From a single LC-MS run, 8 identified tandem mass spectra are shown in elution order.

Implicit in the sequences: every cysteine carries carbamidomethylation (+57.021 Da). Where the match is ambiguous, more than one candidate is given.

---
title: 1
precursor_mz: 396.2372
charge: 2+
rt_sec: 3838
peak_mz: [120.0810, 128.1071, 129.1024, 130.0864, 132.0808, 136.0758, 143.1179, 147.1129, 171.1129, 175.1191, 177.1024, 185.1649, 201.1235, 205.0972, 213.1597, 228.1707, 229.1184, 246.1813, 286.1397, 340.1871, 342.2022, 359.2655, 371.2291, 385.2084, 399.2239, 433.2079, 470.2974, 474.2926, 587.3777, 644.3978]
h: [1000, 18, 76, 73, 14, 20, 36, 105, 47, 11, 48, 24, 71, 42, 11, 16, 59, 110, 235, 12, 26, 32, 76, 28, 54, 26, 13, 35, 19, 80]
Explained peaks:
  120.0810 imm F
  129.1024 y(1)-H2O
  130.0864 y(1)-NH3
  143.1179 int GL-CO
  147.1129 y(1)
  171.1129 int GL
  177.1024 a(2)
  185.1649 int IV-CO
  201.1235 int LD-CO
  205.0972 b(2)
  213.1597 int IV
  228.1707 y(2)-H2O
  229.1184 int LD
  246.1813 y(2)
  286.1397 int GLD
  342.2022 int LDI
  359.2655 y(3)
  399.2239 int GLDI
  433.2079 b(4)
  474.2926 y(4)
  587.3777 y(5)
  644.3978 y(6)
Top hit: FGLDIVK 99%
Modified residues: none

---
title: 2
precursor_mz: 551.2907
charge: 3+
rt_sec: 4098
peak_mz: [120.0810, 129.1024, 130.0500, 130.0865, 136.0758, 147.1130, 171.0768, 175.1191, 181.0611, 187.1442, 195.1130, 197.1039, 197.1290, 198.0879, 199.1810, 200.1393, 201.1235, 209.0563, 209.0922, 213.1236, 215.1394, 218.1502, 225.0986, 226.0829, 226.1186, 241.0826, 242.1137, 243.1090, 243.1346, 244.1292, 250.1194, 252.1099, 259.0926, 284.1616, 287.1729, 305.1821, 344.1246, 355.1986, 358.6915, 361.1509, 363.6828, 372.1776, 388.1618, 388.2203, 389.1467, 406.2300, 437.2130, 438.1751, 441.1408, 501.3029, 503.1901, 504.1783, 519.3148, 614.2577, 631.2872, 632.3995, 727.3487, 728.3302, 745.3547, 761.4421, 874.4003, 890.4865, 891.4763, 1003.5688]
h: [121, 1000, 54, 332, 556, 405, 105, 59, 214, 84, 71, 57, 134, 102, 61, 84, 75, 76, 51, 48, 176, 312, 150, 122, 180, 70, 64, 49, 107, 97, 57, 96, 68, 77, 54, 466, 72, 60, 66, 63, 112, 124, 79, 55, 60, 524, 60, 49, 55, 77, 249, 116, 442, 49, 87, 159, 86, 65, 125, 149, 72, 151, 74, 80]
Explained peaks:
  129.1024 y(1)-H2O
  130.0865 y(1)-NH3
  136.0758 imm Y
  147.1130 y(1)
  187.1442 int LT-CO
  197.1290 int LT-H2O
  200.1393 y(2)-H2O
  201.1235 y(2)-NH3
  215.1394 int LT
  218.1502 y(2)
  225.0986 b(2)-H2O
  226.0829 b(2)-NH3
  241.0826 int EE-H2O
  243.1090 b(2)
  243.1346 int LE
  244.1292 int DK
  259.0926 int EE
  287.1729 y(3)-H2O
  305.1821 y(3)
  372.1776 int LEE
  388.1618 b(3)-H2O
  388.2203 y(4)-H2O
  389.1467 b(3)-NH3
  406.2300 y(4)
  437.2130 b(7)-H2O 2+
  501.3029 y(5)-H2O
  503.1901 b(4)-H2O
  504.1783 b(4)-NH3
  519.3148 y(5)
  631.2872 b(5)-H2O
  632.3995 y(6)
  745.3547 b(6)-NH3
  761.4421 y(7)
  874.4003 b(7)-NH3
  890.4865 y(8)
  1003.5688 y(9)
Top hit: QNYDKLEEILTSAK 99%
Modified residues: none

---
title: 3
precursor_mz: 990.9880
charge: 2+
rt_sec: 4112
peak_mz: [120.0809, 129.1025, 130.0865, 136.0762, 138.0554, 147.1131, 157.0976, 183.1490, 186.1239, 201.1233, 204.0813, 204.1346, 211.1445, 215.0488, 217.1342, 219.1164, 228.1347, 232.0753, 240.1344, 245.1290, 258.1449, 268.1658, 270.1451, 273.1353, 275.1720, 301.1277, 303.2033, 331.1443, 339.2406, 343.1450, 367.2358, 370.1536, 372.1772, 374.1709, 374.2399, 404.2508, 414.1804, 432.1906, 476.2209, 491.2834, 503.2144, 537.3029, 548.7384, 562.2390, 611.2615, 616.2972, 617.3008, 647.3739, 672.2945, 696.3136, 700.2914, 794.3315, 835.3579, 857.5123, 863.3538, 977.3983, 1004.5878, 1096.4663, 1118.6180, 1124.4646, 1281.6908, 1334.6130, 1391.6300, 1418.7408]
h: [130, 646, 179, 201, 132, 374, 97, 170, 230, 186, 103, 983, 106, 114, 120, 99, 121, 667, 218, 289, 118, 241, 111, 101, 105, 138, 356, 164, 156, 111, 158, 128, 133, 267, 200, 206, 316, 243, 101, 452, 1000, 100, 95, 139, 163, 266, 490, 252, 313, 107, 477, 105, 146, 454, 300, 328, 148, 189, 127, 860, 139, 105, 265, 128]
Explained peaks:
  120.0809 imm F
  129.1025 y(1)-H2O
  130.0865 y(1)-NH3
  136.0762 imm Y
  147.1131 y(1)
  157.0976 int GV
  183.1490 int PL-CO
  186.1239 y(2)-H2O
  201.1233 int VT
  204.0813 a(2)
  204.1346 y(2)
  211.1445 int PL
  217.1342 int FP-CO
  232.0753 b(2)
  240.1344 int TVG-H2O
  245.1290 int FP
  258.1449 int TVG
  268.1658 int PLG
  273.1353 int HY-CO
  301.1277 int HY
  303.2033 y(3)
  331.1443 b(3)
  367.2358 int PLGV
  370.1536 int TMH
  404.2508 y(4)
  414.1804 b(4)-H2O
  432.1906 b(4)
  491.2834 y(5)
  562.2390 int HYNF
  611.2615 b(10) 2+
  647.3739 y(7)
  672.2945 a(6)
  696.3136 b(12) 2+
  700.2914 b(6)
  835.3579 a(7)
  857.5123 y(9)
  863.3538 b(7)
  977.3983 b(8)
  1004.5878 y(10)
  1096.4663 a(9)
  1118.6180 y(11)
  1124.4646 b(9)
  1281.6908 y(12)
  1334.6130 b(11)
  1391.6300 b(12)
  1418.7408 y(13)
Top hit: ACVTMHYNFPLGVSTVGK 99%
Modified residues: only the fixed ones

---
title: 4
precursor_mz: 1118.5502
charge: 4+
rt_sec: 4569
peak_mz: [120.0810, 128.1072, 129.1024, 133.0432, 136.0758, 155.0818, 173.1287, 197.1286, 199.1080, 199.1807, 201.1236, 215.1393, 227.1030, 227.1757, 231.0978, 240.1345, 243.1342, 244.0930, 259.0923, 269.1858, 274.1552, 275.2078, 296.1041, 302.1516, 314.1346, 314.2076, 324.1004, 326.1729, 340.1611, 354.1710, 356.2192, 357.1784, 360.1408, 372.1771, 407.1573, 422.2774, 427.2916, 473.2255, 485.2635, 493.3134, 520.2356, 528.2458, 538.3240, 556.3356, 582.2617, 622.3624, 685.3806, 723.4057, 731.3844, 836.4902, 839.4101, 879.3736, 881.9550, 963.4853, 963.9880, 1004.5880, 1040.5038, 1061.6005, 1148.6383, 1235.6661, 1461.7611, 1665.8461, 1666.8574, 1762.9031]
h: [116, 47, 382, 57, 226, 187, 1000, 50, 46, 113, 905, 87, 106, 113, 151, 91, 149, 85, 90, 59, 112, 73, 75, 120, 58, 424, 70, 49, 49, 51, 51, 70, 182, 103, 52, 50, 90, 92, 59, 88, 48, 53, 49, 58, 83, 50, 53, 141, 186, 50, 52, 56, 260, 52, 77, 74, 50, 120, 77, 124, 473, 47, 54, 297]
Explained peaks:
  120.0810 imm F
  129.1024 y(1)-H2O
  133.0432 imm C(cam)
  136.0758 imm Y
  155.0818 int PG
  173.1287 a(2)
  197.1286 int IT-H2O
  199.1080 int PE-CO
  199.1807 int IL-CO
  201.1236 b(2)
  215.1393 int IT
  227.1030 int PE
  227.1757 int IL
  231.0978 int TE
  243.1342 int LE
  244.0930 int EN
  259.0923 int EE
  275.2078 y(2)
  302.1516 int PGF
  314.1346 int PES
  314.2076 b(3)
  324.1004 int CY
  340.1611 int PNQ
  356.2192 int ILE
  357.1784 int IEN
  360.1408 int TEE
  372.1771 int LEE
  407.1573 int ENY
  422.2774 y(3)
  427.2916 b(4)
  473.2255 int ITEE
  485.2635 int ILEE
  493.3134 y(4)
  528.2458 int PGFPE
  538.3240 b(5)-H2O
  556.3356 b(5)
  582.2617 int PNQGGQ
  622.3624 y(5)
  685.3806 b(6)
  723.4057 y(6)
  731.3844 y(14) 2+
  836.4902 y(7)
  881.9550 y(17) 2+
  963.4853 y(18) 2+
  963.9880 y(18) 2+ isotope
  1004.5880 y(9)
  1061.6005 y(10)
  1148.6383 y(11)
  1235.6661 y(12)
  1461.7611 y(14)
  1665.8461 y(16)
  1666.8574 y(16) isotope
  1762.9031 y(17)
Top hit: TVILEEKPNQGGQCYITEEIENYPGFPESSGPALTEAFKK 90%
Modified residues: only the fixed ones

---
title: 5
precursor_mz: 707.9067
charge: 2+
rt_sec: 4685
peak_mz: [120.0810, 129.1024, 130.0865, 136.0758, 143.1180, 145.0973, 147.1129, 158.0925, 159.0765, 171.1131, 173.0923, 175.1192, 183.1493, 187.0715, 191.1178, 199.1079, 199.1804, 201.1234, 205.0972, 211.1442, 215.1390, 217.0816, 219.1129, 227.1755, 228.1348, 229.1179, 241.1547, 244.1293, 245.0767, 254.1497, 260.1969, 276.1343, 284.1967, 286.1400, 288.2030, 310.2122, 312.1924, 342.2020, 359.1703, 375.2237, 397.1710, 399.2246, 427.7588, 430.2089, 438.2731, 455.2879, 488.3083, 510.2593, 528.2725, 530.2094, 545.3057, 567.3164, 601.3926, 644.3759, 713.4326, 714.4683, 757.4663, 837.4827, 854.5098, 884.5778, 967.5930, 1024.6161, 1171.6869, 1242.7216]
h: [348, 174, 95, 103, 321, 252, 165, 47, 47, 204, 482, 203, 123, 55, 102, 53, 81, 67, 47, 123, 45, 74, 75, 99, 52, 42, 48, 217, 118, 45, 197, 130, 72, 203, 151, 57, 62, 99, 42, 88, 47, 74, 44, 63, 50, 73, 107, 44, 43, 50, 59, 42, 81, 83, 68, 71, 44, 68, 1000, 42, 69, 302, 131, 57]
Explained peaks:
  120.0810 imm F
  143.1180 int GL-CO
  145.0973 a(2)
  158.0925 y(1)-NH3
  171.1131 int GL
  173.0923 b(2)
  175.1192 y(1)
  183.1493 int LP-CO
  191.1178 int AF-CO
  205.0972 int FG
  211.1442 int LP
  219.1129 int AF
  228.1348 int VQ
  244.1293 b(3)
  276.1343 int AFG
  288.2030 y(2)
  310.2122 int PLV
  427.7588 y(7) 2+
  430.2089 b(5)-H2O
  438.2731 int PLVQ
  528.2725 y(4)-NH3
  545.3057 y(4)
  567.3164 int PLVQE
  644.3759 y(5)
  837.4827 y(7)-NH3
  854.5098 y(7)
  967.5930 y(8)
  1024.6161 y(9)
  1171.6869 y(10)
  1242.7216 y(11)
Top hit: TAAFGLPLVQELR 99%
Modified residues: none

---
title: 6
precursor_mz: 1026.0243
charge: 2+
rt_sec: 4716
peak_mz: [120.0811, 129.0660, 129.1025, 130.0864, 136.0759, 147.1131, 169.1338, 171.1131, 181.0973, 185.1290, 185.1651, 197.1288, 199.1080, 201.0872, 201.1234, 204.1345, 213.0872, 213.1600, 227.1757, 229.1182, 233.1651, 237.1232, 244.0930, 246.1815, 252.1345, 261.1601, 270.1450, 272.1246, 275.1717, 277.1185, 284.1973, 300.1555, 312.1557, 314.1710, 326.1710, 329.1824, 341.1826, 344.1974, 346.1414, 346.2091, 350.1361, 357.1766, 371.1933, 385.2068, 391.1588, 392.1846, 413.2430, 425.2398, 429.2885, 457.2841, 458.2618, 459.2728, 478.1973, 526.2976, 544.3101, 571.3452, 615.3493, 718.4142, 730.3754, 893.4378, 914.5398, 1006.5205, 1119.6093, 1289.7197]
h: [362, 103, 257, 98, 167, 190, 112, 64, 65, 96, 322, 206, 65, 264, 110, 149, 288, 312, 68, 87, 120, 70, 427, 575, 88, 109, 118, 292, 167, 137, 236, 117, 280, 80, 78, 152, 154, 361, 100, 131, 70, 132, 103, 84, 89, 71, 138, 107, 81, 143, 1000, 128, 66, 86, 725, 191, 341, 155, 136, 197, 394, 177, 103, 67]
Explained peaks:
  120.0811 imm F
  129.0660 b(2)
  129.1025 y(1)-H2O
  130.0864 y(1)-NH3
  136.0759 imm Y
  147.1131 y(1)
  204.1345 y(2)
  244.0930 b(3)
  252.1345 int APT-H2O
  270.1450 int APT
  275.1717 y(3)
  284.1973 int GLI
  300.1555 int ADL
  329.1824 y(4)-NH3
  341.1826 int APTA
  346.2091 y(4)
  350.1361 int YDA
  357.1766 b(4)
  392.1846 int IYD
  413.2430 int EGLI
  526.2976 y(6)-H2O
  544.3101 y(6)
  615.3493 y(7)
  730.3754 y(8)
  893.4378 y(9)
  1006.5205 y(10)
  1119.6093 y(11)
  1289.7197 y(13)
Top hit: GADLFEEGLIIYDAPTAAGK 99%
Modified residues: none

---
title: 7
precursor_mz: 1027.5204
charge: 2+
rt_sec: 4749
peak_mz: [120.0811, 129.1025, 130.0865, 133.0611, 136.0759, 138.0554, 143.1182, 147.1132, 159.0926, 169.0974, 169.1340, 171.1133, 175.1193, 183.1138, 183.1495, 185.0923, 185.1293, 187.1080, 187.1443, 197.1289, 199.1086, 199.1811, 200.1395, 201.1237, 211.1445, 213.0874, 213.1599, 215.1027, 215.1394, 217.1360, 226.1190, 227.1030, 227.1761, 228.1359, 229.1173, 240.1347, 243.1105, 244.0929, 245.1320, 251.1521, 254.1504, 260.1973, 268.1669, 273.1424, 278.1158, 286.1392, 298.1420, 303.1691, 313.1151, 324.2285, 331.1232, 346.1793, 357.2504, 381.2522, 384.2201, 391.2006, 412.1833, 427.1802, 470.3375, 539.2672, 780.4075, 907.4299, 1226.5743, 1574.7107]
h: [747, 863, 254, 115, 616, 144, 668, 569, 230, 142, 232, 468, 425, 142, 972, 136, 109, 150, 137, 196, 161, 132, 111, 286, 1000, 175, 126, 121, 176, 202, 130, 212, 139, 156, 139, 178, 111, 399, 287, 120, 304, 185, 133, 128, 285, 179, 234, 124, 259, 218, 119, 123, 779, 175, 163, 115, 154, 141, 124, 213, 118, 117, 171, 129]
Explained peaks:
  120.0811 imm F
  129.1025 a(2)
  130.0865 y(1)-NH3
  136.0759 imm Y
  147.1132 y(1)
  254.1504 b(3)
  324.2285 int PLL
  381.2522 int PLLG
  539.2672 y(4)
  780.4075 y(6)
  1226.5743 y(10)
  1574.7107 y(13)
Top hit: GVPLLGQYSEETLQNFMK 90%
Modified residues: none

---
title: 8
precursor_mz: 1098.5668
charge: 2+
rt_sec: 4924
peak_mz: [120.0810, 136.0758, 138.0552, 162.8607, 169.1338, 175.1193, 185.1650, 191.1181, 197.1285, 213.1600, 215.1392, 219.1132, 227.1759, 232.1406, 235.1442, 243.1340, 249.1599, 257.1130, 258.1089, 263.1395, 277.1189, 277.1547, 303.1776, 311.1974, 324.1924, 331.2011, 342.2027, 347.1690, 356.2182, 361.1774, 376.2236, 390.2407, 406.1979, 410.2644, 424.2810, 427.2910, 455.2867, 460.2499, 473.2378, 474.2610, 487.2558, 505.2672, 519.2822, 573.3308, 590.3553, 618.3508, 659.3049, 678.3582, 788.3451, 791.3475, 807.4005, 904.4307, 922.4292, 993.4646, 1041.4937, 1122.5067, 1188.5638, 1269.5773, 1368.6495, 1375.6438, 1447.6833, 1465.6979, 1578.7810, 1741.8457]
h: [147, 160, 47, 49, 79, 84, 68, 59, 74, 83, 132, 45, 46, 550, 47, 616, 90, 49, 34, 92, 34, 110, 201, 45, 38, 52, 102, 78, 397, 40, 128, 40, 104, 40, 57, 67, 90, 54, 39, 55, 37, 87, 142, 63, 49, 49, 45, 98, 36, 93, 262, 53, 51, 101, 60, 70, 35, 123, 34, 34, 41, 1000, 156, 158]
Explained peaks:
  120.0810 imm F
  136.0758 imm Y
  169.1338 int PV-CO
  175.1193 y(1)
  185.1650 int LV-CO
  191.1181 int FA-CO
  197.1285 int PV
  213.1600 int LV
  215.1392 a(2)
  219.1132 int FA
  232.1406 y(2)
  235.1442 int VY-CO
  243.1340 b(2)
  249.1599 int YL-CO
  263.1395 int VY
  277.1189 int FE
  277.1547 int YL
  324.1924 int ELV-H2O
  342.2027 int ELV
  347.1690 y(3)
  356.2182 b(3)
  376.2236 int LVY
  427.2910 a(4)
  455.2867 b(4)
  460.2499 y(4)
  473.2378 int PVFE
  505.2672 int ELVY
  590.3553 a(5)
  618.3508 b(5)
  659.3049 int PVFEAD
  678.3582 y(6)
  807.4005 y(7)
  922.4292 y(8)
  993.4646 y(9)
  1122.5067 y(10)
  1269.5773 y(11)
  1368.6495 y(12)
  1447.6833 y(13)-H2O
  1465.6979 y(13)
  1578.7810 y(14)
  1741.8457 y(15)
Top hit: LELVYLPVFEADEFALDGR 99%
Modified residues: none

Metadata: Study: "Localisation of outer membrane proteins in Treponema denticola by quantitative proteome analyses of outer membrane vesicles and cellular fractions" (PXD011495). Biological source: Treponema denticola ATCC 35405. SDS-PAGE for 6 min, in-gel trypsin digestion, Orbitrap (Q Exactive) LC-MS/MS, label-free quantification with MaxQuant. Sample details: strain: ATCC 35405. Protease used: trypsin. The fragmentation method was HCD, and the measurements were made on Q Exactive.